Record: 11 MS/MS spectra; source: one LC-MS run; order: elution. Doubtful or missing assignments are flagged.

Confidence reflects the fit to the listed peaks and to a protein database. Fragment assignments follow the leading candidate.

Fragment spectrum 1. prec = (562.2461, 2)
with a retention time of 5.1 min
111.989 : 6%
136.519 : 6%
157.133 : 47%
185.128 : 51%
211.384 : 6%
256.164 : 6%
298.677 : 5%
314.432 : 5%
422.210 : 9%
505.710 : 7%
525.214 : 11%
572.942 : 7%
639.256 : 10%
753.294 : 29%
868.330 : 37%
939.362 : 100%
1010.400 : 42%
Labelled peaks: a2 (157.133) | b2 (185.128) | b3 (256.164) | y3 (422.210) | y9 2+ (505.710) | y4 (525.214) | y5 (639.256) | y6 (753.294) | y7 (868.330) | y8 (939.362) | y9 (1010.400)
Best match: LAADNNCC[+71.0371]TK (prob. 0.70)

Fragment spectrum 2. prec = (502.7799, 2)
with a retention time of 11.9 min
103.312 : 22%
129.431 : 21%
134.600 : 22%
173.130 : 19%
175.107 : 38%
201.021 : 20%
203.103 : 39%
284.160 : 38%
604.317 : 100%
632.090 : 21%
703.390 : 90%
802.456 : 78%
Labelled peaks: a2 (175.107) | b2 (203.103) | b3-H2O (284.160) | y4 (604.317) | y5 (703.390) | y6 (802.456)
Best match: TTVVWDRK (prob. 0.85)

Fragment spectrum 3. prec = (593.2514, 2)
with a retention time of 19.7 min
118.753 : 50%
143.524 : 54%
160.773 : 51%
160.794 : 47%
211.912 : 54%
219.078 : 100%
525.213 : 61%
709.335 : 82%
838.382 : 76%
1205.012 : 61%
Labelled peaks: a2 (219.078) | y4 (525.213) | y6 (709.335) | y7 (838.382)
Best match: DMTEALTC[+71.0371]CK (prob. 0.40)

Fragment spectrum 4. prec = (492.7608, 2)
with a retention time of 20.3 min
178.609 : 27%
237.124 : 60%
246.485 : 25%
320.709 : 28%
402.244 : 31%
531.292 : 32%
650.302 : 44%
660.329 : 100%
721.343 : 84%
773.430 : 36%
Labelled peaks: y3 (402.244) | y4 (531.292) | y5 (660.329) | y6 (773.430)
Best match: NPIEENIR (prob. 0.99)

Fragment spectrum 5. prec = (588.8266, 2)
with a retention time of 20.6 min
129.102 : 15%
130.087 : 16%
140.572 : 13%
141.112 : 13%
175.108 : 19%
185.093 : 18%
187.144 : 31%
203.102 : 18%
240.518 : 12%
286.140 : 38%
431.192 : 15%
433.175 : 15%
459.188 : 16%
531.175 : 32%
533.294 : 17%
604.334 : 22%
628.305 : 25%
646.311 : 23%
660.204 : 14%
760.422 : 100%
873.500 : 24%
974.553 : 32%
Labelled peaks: y1-H2O (129.102) | y1-NH3 (130.087) | a2 (175.108) | b2-H2O (185.093) | b2 (203.102) | b3-H2O (286.140) | y5 (533.294) | y6 (604.334) | y8 (760.422) | y9 (873.500) | y10 (974.553)
Best match: TTTIGVADALSK (prob. 0.90)

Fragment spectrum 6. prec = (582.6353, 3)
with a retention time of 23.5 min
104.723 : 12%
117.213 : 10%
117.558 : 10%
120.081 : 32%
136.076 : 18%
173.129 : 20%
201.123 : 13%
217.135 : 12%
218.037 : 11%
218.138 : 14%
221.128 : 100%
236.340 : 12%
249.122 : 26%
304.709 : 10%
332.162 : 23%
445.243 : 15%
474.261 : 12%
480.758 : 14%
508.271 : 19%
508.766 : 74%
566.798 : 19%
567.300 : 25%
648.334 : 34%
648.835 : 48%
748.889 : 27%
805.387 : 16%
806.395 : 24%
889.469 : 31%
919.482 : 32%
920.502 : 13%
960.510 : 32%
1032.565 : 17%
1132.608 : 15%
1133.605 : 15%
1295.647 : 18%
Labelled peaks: immonium F (120.081) | immonium Y (136.076) | internal TV-CO (173.129) | internal TV (201.123) | a2 (221.128) | b2 (249.122) | b3-H2O (332.162) | y8 2+ (445.243) | y4 (474.261) | y9 2+ (480.758) | y11 2+ (566.798) | y11 2+ M+1 (567.300) | y12 2+ (648.334) | y12 2+ M+1 (648.835) | y8 (889.469) | y9 (960.510) | y11 (1132.608) | y11 M+1 (1133.605) | y12 (1295.647)
Best match: TFTVYTAAGETKIGER picked at isotope +2 (prob. 0.85)

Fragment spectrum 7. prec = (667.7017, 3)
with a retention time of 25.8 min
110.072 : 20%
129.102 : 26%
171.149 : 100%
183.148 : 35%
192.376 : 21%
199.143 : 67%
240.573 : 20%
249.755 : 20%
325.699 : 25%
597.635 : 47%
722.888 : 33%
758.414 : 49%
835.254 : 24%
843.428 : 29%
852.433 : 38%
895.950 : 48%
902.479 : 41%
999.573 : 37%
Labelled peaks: y1-H2O (129.102) | a2 (171.149) | b2 (199.143) | y14 2+ (722.888) | y15 2+ (758.414) | y17-H2O 2+ (843.428) | y17 2+ (852.433) | y10 (999.573)
Best match: VVVGMATC[+71.0371]GIAAGARPVMVK (prob. 0.30)

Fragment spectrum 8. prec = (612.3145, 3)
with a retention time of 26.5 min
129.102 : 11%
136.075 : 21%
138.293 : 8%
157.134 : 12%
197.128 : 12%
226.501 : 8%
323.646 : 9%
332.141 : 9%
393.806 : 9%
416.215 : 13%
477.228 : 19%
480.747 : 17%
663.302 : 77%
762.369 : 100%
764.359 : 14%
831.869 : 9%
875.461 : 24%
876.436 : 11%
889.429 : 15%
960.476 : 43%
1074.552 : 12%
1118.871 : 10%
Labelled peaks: immonium Y (136.075) | internal PV (197.128) | y4-NH3 2+ (323.646) | y2-NH3 (332.141) | b4 (416.215) | y3 (477.228) | b9 2+ (480.747) | y4 (663.302) | y5 (762.369) | y6 (875.461) | b8 (889.429) | b9 (960.476)
Best match: KTGEPVYNAIVWQC[+71.0371]R (prob. 0.40)

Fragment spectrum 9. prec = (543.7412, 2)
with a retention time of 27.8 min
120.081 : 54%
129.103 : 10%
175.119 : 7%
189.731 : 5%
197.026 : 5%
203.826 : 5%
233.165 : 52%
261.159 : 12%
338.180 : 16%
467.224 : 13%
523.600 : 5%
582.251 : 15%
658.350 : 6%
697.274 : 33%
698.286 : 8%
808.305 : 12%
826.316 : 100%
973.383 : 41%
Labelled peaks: immonium F (120.081) | y1 (175.119) | a2 (233.165) | b2 (261.159) | y2 (338.180) | y3 (467.224) | y4 (582.251) | y5 (697.274) | y6-H2O (808.305) | y6 (826.316) | y7 (973.383)
Best match: LFEDDEYR (prob. 0.99)

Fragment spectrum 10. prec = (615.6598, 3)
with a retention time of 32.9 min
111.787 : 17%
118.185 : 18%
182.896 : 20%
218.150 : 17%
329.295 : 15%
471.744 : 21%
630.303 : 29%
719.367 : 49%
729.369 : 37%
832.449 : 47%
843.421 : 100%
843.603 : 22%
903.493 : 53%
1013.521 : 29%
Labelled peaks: y2 (218.150) | b8 2+ (471.744) | b5 (630.303) | y6 (719.367) | b6 (729.369) | y7 (832.449) | b7 (843.421) | y8 (903.493) | b9 (1013.521)
Best match: C[+71.0371]RELGVNVALSEVWAK (prob. 0.35)

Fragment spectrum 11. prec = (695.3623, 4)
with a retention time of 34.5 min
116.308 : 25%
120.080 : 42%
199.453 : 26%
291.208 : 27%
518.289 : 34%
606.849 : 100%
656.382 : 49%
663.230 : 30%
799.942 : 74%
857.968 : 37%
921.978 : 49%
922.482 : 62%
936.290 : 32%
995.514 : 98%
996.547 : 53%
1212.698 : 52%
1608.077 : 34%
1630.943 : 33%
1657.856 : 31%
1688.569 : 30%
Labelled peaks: immonium F (120.080) | y5 (518.289) | y11 2+ (606.849) | y12 2+ (656.382) | y14 2+ (799.942) | y16 2+ (921.978) | y16 2+ M+1 (922.482) | y17 2+ (995.514) | y11 (1212.698)
Best match: GSSTTELIFEDC[+71.0371]IVPKENLLGKEGK (prob. 0.40)

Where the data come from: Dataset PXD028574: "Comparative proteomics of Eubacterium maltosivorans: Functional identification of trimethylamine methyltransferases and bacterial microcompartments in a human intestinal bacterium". Taxonomy: Eubacterium maltosivorans. The sample: material: cells; medium: basal medium with 2.5 g/L peptone and 2.5 g/L yeast extract; treatment: betaine; dose: 20 mM; time: late exponential phase. Enzyme used for proteolysis: trypsin. Note that the data were acquired on Orbitrap Exploris 480 with HCD fragmentation.